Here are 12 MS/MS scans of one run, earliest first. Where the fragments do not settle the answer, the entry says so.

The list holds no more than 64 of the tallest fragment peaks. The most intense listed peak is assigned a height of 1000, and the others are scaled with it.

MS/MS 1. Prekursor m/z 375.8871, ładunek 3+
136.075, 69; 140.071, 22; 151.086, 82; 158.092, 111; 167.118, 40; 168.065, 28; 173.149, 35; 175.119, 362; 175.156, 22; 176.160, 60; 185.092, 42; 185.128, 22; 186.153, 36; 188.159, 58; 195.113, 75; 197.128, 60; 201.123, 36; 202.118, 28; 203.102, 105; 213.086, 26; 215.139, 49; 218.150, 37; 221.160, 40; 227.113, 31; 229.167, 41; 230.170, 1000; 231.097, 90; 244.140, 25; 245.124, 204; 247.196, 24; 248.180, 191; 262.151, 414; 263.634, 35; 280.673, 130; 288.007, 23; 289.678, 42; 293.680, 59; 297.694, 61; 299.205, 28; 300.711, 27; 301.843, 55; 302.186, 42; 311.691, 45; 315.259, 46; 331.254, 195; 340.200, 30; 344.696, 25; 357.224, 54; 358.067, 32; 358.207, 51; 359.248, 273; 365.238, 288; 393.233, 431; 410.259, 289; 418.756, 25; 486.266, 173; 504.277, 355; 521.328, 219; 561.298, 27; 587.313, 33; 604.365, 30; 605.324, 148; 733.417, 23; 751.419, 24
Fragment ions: imm Y at 136.075, y1-NH3+ at 158.092, y1+ at 175.119, cleaved tag at 230.170, y2-H2O+ at 244.140, y2-NH3+ at 245.124, y2+ at 262.151, b3++ at 311.691, y3-H2O+ at 357.224, y3-NH3+ at 358.207, y4-H2O+ at 486.266, y4+ at 504.277, b2+ at 521.328, y5-H2O+ at 587.313, b3-H2O+ at 604.365, y5+ at 605.324, b4+ at 751.419
Best match: YK(tmt)TEISR (confidence 0.98)
Modified residues: a TMT 6/10/11-plex tag on K2
Calculated mass: 1124.6393 Da
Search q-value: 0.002
Observed mass: 1124.639 Da

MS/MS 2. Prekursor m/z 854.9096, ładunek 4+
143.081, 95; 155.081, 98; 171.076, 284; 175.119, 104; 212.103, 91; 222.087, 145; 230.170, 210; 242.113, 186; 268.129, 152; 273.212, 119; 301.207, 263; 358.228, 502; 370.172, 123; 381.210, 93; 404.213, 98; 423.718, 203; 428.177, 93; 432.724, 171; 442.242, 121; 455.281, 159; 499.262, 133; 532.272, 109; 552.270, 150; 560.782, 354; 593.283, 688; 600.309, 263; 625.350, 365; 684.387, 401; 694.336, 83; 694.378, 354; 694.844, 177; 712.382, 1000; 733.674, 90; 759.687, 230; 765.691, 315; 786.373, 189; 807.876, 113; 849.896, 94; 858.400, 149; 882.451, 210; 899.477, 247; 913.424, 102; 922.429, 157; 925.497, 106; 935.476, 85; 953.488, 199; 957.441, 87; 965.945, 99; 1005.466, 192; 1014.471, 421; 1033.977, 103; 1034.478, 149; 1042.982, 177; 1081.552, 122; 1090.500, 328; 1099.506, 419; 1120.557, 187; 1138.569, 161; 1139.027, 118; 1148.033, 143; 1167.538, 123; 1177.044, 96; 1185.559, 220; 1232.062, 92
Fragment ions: internal P(ox)G-CO at 143.081, internal GP at 155.081, internal P(ox)G at 171.076, y1+ at 175.119, cleaved tag at 230.170, internal P(ox)GA at 242.113, internal GPP(ox) at 268.129, a1+ at 273.212, b1+ at 301.207, b2+ at 358.228, internal P(ox)GAQ at 370.172, internal P(ox)GSP(ox)G at 428.177, y4+ at 442.242, b3+ at 455.281, y5+ at 499.262, y12++ at 593.283, y6+ at 600.309, b5+ at 625.350, a6+ at 684.387, b6-H2O+ at 694.378, b6+ at 712.382, y8+ at 786.373, y17++ at 807.876, y18++ at 858.400, b8+ at 882.451, y20-H2O++ at 913.424, y20++ at 922.429, a9+ at 925.497, b9-H2O+ at 935.476, b9+ at 953.488, y21-NH3++ at 957.441, y21++ at 965.945, y22-H2O++ at 1005.466, y22++ at 1014.471, y23-H2O++ at 1033.977, y23-NH3++ at 1034.478, y23++ at 1042.982, b10+ at 1081.552, b11-H2O+ at 1120.557, b11+ at 1138.569, y12-H2O+ at 1167.538, y12+ at 1185.559
Best match: (tmt)-AGPP(ox)GSP(ox)GAQGPPGPSGATGLSGDGGERGETGPP(ox)GR (confidence 0.70); anything else (confidence 0.30)
Observed mass: 3415.609 Da

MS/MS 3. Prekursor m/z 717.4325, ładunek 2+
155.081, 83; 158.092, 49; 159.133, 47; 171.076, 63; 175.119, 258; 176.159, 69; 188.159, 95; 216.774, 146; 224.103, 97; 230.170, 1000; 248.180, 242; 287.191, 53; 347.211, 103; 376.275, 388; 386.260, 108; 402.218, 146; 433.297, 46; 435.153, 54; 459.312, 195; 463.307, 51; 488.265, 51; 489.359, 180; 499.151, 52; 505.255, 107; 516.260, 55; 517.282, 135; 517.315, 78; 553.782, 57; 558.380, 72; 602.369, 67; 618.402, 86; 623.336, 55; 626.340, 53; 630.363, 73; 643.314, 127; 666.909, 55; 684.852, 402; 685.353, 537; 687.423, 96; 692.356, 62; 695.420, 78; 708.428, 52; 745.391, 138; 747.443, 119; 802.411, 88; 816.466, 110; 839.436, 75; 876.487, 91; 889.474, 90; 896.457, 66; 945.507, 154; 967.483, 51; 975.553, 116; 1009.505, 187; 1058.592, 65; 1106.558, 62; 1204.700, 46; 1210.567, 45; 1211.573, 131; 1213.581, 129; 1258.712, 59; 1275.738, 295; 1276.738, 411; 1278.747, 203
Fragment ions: cleaved tag at 230.170, y1+ at 376.275, b2+ at 459.312, y2+ at 489.359, b3+ at 558.380, y3+ at 618.402, y7++ at 666.909, b4+ at 687.423, p-H2O++ at 708.428, y4+ at 747.443, b5+ at 816.466, y5+ at 876.487, b6+ at 945.507, y6+ at 975.553, b7+ at 1058.592
Best match: TK(tmt)VEEELK(tmt) (confidence 0.99)
Modified residues: a TMT 6/10/11-plex tag on K2 and a TMT 6/10/11-plex tag on K8
Calculated mass: 1432.8543 Da
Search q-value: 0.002
Observed mass: 1432.850 Da

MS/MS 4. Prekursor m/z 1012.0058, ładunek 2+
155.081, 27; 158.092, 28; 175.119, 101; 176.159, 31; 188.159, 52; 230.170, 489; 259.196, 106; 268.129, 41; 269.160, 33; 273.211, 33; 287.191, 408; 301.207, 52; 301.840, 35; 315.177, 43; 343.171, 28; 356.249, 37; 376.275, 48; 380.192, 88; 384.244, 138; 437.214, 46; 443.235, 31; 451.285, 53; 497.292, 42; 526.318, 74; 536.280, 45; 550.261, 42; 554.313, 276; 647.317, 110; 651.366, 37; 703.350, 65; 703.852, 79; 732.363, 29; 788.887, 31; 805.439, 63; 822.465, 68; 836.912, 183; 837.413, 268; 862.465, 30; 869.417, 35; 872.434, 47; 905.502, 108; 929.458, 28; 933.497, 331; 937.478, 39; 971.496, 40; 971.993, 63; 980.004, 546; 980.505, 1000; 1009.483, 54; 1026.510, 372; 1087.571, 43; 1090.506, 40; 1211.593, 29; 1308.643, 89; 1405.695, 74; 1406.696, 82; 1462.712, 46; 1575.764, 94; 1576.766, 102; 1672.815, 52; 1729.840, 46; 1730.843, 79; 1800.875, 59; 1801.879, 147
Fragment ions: y1-NH3+ at 158.092, y1+ at 175.119, cleaved tag at 230.170, a1+ at 259.196, internal PP(ox)G at 268.129, b1+ at 287.191, y3-CH4SO+ at 315.177, a2+ at 356.249, internal PPGQ at 380.192, b2+ at 384.244, internal PGQPG at 437.214, y4-CH4SO+ at 443.235, b3+ at 497.292, a4+ at 526.318, internal P(ox)GPPGQ at 550.261, b4+ at 554.313, b5+ at 651.366, b7+ at 805.439, y8-CH4SO+ at 872.434, a8+ at 905.502, y9-CH4SO+ at 929.458, b8+ at 933.497, p-CH4SO++ at 980.004, p-CH4SO++ M+1 at 980.505, y10-CH4SO+ at 1026.510, b10+ at 1087.571, y10+ at 1090.506, y12-CH4SO+ at 1211.593, y13-CH4SO+ at 1308.643, y14-CH4SO+ at 1405.695, y14-CH4SO+ M+1 at 1406.696, y15-CH4SO+ at 1462.712, y16-CH4SO+ at 1575.764, y16-CH4SO+ M+1 at 1576.766, y17-CH4SO+ at 1672.815
Best match: (tmt)-GPP(ox)GPPGQPGPQGFQGM(ox)R (confidence 0.55); (tmt)-GPP(ox)GPPGQPGP(ox)QGFQGMR (confidence 0.20); (tmt)-GPP(ox)GPPGQP(ox)GPQGFQGMR (confidence 0.10)
These differ only in where the modification sits.
Observed mass: 2021.997 Da

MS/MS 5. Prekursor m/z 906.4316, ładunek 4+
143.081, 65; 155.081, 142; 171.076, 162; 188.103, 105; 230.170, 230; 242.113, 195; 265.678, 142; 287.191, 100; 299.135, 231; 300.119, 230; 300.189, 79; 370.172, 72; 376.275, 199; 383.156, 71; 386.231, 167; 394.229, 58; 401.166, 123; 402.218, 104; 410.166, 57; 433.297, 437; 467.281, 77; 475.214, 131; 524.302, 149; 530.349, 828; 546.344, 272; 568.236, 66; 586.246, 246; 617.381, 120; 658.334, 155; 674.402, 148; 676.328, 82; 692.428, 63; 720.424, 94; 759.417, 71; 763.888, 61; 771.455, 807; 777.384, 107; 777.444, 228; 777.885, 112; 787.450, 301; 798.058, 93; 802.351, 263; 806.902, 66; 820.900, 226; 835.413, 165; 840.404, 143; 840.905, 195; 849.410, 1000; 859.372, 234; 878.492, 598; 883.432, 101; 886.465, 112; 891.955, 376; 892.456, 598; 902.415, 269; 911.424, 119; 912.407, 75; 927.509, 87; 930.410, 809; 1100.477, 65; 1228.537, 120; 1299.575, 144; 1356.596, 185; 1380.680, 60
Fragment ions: internal P(ox)G-CO at 143.081, internal GP at 155.081, internal P(ox)G at 171.076, cleaved tag at 230.170, internal GAP(ox) at 242.113, y3++ at 265.678, b1+ at 287.191, internal P(ox)GQ at 299.135, internal P(ox)GE at 300.119, y4-H2O++ at 300.189, internal AP(ox)GQ at 370.172, y1+ at 376.275, y6++ at 386.231, internal P(ox)GET at 401.166, b2+ at 402.218, y2+ at 433.297, y3+ at 530.349, internal P(ox)GETGQ at 586.246, y4+ at 617.381, y5+ at 674.402, y6+ at 771.455, b6+ at 802.351, b7+ at 859.372, a8+ at 902.415, b8-H2O+ at 912.407, b8+ at 930.410, b10+ at 1100.477, b11+ at 1228.537, b12+ at 1299.575, b13+ at 1356.596
Best match: (tmt)-GDNGNDGAP(ox)GQAGPP(ox)GPTGPAGYP(ox)GETGQPGSPGK(tmt) (confidence 0.20); (tmt)-GDNGNDGAP(ox)GQAGPP(ox)GPTGPAGYPGETGQP(ox)GSPGK(tmt) (confidence 0.05); anything else (confidence 0.75)
These differ only in where the modification sits.
Observed mass: 3621.697 Da

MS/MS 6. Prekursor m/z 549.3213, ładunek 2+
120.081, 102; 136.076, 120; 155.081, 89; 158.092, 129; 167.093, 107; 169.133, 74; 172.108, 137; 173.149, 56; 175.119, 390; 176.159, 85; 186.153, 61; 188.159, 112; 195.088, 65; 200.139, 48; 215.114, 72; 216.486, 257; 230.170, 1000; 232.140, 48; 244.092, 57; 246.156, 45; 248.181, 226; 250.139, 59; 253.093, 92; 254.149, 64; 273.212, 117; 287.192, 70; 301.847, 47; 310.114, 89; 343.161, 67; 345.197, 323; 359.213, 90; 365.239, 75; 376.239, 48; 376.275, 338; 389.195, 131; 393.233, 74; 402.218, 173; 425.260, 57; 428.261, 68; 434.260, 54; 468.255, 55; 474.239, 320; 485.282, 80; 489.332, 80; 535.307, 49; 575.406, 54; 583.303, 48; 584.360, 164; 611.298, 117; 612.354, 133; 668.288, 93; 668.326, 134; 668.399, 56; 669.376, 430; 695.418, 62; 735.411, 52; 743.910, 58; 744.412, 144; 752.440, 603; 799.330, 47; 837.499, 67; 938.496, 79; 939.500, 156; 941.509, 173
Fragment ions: y1-NH3+ at 158.092, y1+ at 175.119, y2-NH3+ at 215.114, cleaved tag at 230.170, y2+ at 232.140, internal GPV at 254.149, b1+ at 345.197, b2+ at 402.218, y4+ at 428.261, y5-NH3+ at 468.255, y5+ at 485.282, a4+ at 584.360, b4+ at 612.354, b5+ at 669.376, y7+ at 695.418, y8-NH3+ at 735.411, y8+ at 752.440
Best match: (tmt)-DGPLGPVGR as its M+1 isotope (confidence 0.99)
Modified residues: a TMT 6/10/11-plex tag on the N-terminus
Calculated mass: 1095.6239 Da
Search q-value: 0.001
Observed mass: 1096.628 Da (M+1 peak)

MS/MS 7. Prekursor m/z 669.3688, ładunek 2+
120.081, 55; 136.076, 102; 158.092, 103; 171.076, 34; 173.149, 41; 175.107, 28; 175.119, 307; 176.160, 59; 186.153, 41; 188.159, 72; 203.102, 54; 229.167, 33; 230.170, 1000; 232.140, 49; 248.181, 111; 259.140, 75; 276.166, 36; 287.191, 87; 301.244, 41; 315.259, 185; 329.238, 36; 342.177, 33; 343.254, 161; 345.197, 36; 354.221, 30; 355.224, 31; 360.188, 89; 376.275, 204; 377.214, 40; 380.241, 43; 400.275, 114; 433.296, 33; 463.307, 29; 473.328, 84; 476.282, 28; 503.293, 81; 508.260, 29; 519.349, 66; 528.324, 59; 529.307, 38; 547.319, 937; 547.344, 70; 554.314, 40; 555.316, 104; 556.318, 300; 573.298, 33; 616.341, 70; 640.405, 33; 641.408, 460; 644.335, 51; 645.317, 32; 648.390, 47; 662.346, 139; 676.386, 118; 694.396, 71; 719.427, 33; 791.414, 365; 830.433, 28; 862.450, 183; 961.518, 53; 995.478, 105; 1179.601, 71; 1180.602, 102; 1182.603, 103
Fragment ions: imm F at 120.081, y1-NH3+ at 158.092, internal TT-CO at 175.107, y1+ at 175.119, internal TT at 203.102, cleaved tag at 230.170, y2-NH3+ at 259.140, y2+ at 276.166, a1+ at 315.259, b1+ at 343.254, y3-NH3+ at 360.188, y3+ at 377.214, b2+ at 400.275, y4+ at 476.282, a3+ at 519.349, y5-H2O+ at 529.307, y5+ at 547.319, b3+ at 547.344, y6-H2O+ at 644.335, y6-NH3+ at 645.317, a4+ at 648.390, y6+ at 662.346, b4+ at 676.386, b5+ at 791.414, b6+ at 862.450, b7+ at 961.518, y9+ at 995.478
Best match: (tmt)-IGFEN(deam)AVTTR (confidence 0.99)
Modified residues: a TMT 6/10/11-plex tag on the N-terminus and deamidation on N5
Calculated mass: 1336.7190 Da
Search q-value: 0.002
Observed mass: 1336.723 Da

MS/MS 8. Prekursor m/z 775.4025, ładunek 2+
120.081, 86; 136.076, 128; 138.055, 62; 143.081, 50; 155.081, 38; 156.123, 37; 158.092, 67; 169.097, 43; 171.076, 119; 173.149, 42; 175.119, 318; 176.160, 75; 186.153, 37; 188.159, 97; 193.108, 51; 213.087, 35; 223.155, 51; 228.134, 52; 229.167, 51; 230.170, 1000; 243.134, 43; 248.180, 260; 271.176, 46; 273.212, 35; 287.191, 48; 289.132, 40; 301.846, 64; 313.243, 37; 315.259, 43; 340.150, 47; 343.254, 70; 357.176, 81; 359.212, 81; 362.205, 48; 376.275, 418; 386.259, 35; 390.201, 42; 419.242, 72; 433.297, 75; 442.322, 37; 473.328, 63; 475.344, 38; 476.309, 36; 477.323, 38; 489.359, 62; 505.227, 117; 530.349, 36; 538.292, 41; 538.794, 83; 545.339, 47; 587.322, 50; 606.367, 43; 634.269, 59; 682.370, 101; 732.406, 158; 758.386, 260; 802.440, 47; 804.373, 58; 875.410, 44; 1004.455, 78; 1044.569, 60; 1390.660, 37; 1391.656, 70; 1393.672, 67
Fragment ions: y1-NH3+ at 158.092, y1+ at 175.119, cleaved tag at 230.170, y2-NH3+ at 271.176, a1+ at 362.205, b1+ at 390.201, b2+ at 505.227, y5+ at 545.339, b3+ at 634.269, y8+ at 802.440, b5+ at 804.373, b6+ at 875.410, b7+ at 1004.455, y10+ at 1044.569
Best match: (tmt)-C(cam)DELGAEVSALR as its M+1 isotope (confidence 0.99)
Modified residues: a TMT 6/10/11-plex tag on the N-terminus and carbamidomethylation on C1
Calculated mass: 1547.7816 Da
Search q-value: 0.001
Observed mass: 1548.790 Da (M+1 peak)

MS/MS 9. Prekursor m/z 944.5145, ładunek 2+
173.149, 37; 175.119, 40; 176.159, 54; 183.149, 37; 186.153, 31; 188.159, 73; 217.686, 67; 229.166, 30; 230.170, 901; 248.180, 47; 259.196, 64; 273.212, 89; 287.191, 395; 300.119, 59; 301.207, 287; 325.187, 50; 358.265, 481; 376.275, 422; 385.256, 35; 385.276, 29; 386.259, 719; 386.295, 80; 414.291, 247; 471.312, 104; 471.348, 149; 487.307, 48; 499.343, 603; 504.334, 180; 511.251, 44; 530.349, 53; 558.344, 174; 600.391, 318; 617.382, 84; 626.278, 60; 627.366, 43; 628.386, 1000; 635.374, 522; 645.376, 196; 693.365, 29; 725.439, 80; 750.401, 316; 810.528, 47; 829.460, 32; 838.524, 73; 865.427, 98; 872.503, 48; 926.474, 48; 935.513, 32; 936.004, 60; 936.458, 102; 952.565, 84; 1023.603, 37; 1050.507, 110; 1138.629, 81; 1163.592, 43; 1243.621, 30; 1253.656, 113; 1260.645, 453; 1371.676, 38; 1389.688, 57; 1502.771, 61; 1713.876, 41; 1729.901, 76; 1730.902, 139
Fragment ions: none
Best match: no peptide assigned
Observed mass: 1887.014 Da

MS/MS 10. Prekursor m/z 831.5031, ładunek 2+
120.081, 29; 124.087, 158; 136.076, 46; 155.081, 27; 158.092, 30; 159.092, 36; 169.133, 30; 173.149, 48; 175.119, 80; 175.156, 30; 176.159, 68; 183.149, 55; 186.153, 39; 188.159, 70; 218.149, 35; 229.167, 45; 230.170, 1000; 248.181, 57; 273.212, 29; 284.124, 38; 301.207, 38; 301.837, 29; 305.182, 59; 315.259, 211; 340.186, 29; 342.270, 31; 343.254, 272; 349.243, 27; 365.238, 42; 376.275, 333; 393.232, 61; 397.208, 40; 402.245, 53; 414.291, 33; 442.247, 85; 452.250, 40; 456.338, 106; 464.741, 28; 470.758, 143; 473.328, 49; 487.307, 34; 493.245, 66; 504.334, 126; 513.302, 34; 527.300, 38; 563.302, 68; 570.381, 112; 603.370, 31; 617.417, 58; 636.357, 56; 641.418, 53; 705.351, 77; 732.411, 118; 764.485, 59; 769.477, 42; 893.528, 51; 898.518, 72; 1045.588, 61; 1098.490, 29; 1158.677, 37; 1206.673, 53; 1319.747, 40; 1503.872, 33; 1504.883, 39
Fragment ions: imm F at 120.081, cleaved tag at 230.170, a1+ at 315.259, b1+ at 343.254, y1+ at 376.275, b2+ at 456.338, y2-NH3+ at 487.307, y2+ at 504.334, b3+ at 570.381, y3+ at 617.417, b4+ at 641.418, y4+ at 764.485, b5+ at 769.477, y5+ at 893.528, b6+ at 898.518, b7+ at 1045.588, b8+ at 1158.677, y8+ at 1206.673, y9+ at 1319.747
Best match: (tmt)-IINAQEFIQK(tmt) (confidence 0.99)
Modified residues: a TMT 6/10/11-plex tag on the N-terminus and a TMT 6/10/11-plex tag on K10
Calculated mass: 1660.9918 Da
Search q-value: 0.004
Observed mass: 1660.992 Da

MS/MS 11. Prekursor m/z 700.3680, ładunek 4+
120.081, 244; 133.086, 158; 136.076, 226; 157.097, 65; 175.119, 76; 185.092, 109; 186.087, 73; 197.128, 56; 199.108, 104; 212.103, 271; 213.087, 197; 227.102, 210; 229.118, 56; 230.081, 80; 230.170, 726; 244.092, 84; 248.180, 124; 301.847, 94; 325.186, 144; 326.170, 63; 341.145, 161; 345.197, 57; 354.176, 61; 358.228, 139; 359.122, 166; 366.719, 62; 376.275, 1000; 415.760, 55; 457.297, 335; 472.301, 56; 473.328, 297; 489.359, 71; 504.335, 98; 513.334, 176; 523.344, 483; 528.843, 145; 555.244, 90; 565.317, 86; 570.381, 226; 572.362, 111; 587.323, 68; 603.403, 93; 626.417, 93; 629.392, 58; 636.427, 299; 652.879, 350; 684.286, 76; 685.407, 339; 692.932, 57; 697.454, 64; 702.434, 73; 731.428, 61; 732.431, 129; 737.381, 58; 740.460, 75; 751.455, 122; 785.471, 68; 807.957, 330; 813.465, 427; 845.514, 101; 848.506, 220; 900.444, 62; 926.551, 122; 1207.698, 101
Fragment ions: imm F at 120.081, imm Y at 136.076, internal SP-CO at 157.097, internal SP at 185.092, internal PE-CO at 199.108, internal NP at 212.103, internal PD at 213.087, internal PE at 227.102, internal LD at 229.118, cleaved tag at 230.170, internal DQ at 244.092, internal PDL at 326.170, internal PEN at 341.145, b1+ at 358.228, y1+ at 376.275, b2+ at 457.297, y2+ at 523.344, b3+ at 570.381, y3+ at 636.427, b4+ at 685.407, y4+ at 751.455, a5+ at 785.471, b5+ at 813.465, y5+ at 848.506, b6+ at 926.551
Best match: (tmt)-QVLDQINN(deam)GYFSPENPDLFK(tmt) as its M+1 isotope (confidence 0.70); (tmt)-QVLDQINNGYFSPEN(deam)PDLFK(tmt) as its M+1 isotope (confidence 0.10); (tmt)-QVLDQIN(deam)NGYFSPENPDLFK(tmt) as its M+1 isotope (confidence 0.10)
Observed mass: 2797.443 Da (M+1 peak)

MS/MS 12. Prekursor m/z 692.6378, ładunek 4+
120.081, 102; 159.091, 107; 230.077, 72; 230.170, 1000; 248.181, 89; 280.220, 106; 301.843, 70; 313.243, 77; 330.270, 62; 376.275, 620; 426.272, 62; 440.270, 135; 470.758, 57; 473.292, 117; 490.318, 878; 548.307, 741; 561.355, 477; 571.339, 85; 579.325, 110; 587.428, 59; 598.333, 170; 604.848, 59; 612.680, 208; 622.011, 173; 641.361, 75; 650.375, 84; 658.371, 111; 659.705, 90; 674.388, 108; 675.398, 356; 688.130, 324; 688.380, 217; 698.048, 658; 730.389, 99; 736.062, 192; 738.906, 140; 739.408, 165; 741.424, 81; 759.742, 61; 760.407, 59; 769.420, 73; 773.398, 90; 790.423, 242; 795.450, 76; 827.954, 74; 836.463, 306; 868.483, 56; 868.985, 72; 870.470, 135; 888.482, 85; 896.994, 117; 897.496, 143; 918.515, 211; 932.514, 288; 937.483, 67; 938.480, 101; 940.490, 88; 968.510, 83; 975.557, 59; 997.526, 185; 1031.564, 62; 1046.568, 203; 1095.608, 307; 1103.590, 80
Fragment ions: internal DN at 230.077, cleaved tag at 230.170, y1+ at 376.275, b3++ at 440.270, y2-NH3+ at 473.292, y2+ at 490.318, b5++ at 548.307, y3+ at 561.355, b10+++ at 579.325, b1+ at 587.428, b11+++ at 598.333, b6++ at 604.848, b12+++ at 622.011, y4-NH3+ at 658.371, b13+++ at 659.705, b7-NH3++ at 674.388, y4+ at 675.398, p-NH3++++ at 688.130, p-NH3++++ M+1 at 688.380, b14+++ at 698.048, b15+++ at 736.062, b8-NH3++ at 738.906, b8-NH3++ M+1 at 739.408, b16+++ at 759.742, y5-NH3+ at 773.398, y5+ at 790.423, b9-NH3++ at 795.450, y13-NH3++ at 827.954, y13++ at 836.463, b10++ at 868.483, b10++ M+1 at 868.985, b11-NH3++ at 888.482, b11++ at 896.994, b11++ M+1 at 897.496, b12++ at 932.514, y8+ at 1031.564, b14++ at 1046.568, b5+ at 1095.608, b15++ at 1103.590
Best match: (tmt)-K(tmt)YETDIRELEGALDNANK(tmt) as its M+1 isotope (confidence 0.99)
Modified residues: a TMT 6/10/11-plex tag on the N-terminus, a TMT 6/10/11-plex tag on K1 and a TMT 6/10/11-plex tag on K18
Calculated mass: 2765.5168 Da
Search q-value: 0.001
Observed mass: 2766.522 Da (M+1 peak)

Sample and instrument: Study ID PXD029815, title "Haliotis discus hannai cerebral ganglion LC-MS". This one is from Haliotis discus hannai. Ganglia lysed in urea/SDS buffer, trypsin digested, desalted, TMT 10-plex labelled, high-pH C18 fractionated into 10 fractions; EASY-nLC 1200 with Q Exactive HF-X, positive DDA, top-40 HCD. Sample details: run type: fraction series; material: cerebral ganglion; time of day: 00:00 (group D) and 12:00 (group L) mixed in TMT set. The peptides result from digestion with trypsin. These are HCD spectra.